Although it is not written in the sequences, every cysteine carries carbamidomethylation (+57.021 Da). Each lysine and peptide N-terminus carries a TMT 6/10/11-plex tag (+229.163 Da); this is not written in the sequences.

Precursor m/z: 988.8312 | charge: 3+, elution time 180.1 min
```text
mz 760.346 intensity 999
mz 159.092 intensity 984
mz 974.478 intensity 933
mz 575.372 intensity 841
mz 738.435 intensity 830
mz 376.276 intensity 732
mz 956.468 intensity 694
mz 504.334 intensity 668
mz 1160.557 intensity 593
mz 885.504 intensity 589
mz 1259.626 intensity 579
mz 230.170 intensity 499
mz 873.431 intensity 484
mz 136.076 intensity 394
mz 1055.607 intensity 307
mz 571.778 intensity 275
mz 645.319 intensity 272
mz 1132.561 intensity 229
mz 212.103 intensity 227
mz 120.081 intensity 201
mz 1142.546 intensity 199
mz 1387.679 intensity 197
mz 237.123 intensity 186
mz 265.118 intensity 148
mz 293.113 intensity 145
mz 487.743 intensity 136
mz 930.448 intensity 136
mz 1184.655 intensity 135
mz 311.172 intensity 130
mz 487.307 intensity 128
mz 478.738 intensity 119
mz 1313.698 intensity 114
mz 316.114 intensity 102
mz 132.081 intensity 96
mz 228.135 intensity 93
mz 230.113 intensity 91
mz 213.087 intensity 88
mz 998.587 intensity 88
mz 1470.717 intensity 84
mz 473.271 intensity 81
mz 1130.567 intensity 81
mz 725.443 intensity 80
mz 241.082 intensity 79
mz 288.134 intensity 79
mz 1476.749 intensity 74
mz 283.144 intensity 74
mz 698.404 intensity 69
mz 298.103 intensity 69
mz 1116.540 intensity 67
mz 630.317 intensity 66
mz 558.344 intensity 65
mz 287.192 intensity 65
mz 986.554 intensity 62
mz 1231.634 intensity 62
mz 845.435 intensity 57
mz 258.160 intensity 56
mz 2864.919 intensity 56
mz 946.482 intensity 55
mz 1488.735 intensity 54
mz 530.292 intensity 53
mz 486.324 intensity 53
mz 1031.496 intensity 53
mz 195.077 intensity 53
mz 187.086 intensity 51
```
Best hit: GWGDDITWVQTYEEGLFYAQK
Posterior probability: 0.99
Not ruled out: none found
Formula: C133[13C]8H200N28[15N]2O40
Calculated monoisotopic mass: 2963.4747 Da
Error: -1.0 ppm
Explained intensity: 88%
Bond coverage: 20 of 20
From protein: Anterior gradient protein 3 (AGR3, Q8TD06)
Position in protein: 37-57
Protein's organism: Homo sapiens
Peaks accounted for:
- imm(F), 120.081
- imm(Y), 136.076
- imm(W), 159.092
- int(QT-18), 212.103
- int(VQ), 228.135
- int(QT), 230.113
- intact tag, 230.170
- int(TY-28), 237.123
- int(TY), 265.118
- b1, 287.192
- int(TW), 288.134
- int(YE), 293.113
- int(EEG-18), 298.103
- int(EEG), 316.114
- y1, 376.276
- b2, 473.271
- y2-18, 486.324
- y2-17, 487.307
- y2, 504.334
- b3, 530.292
- y3-17, 558.344
- y3, 575.372
- b4, 645.319
- y4, 738.435
- b5, 760.346
- a6, 845.435
- b6, 873.431
- y5, 885.504
- a7, 946.482
- b7-18, 956.468
- b7, 974.478
- y6, 998.587
- y7, 1055.607
- a8, 1132.561
- b8-18, 1142.546
- b8, 1160.557
- y8, 1184.655
- a9, 1231.634
- b9, 1259.626
- y9, 1313.698
- b10, 1387.679
- b11-18, 1470.717
- y10, 1476.749
- b11, 1488.735

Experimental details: The material is from Homo sapiens. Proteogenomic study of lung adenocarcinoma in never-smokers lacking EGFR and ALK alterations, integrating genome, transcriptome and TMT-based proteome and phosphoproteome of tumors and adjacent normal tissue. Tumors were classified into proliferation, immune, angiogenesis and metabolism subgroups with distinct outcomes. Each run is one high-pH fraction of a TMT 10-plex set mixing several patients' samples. Cleaved with trypsin. Instrument: Q Exactive; fragmentation: HCD.